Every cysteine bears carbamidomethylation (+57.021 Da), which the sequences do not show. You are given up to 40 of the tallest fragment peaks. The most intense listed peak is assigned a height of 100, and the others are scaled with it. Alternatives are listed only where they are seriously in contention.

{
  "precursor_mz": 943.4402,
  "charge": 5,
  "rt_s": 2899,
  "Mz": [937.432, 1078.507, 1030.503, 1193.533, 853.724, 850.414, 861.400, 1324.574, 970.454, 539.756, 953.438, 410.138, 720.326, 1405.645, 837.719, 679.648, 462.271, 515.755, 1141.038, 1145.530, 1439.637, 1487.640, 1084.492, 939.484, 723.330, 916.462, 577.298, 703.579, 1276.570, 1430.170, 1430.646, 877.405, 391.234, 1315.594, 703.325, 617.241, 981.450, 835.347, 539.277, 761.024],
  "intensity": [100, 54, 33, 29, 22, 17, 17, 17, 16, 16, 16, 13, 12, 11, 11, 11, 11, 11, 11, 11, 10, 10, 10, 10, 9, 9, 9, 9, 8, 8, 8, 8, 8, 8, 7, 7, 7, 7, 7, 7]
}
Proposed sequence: none found
Measured neutral mass: 4712.165 Da

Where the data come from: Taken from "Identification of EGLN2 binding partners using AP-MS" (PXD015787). This one is from Homo sapiens. Recorded for this sample: material: cell lysate GST pull-down; extract: GST affinity purification, tryptic peptides. Protein cleavage by trypsin. Acquired on Q Exactive with HCD.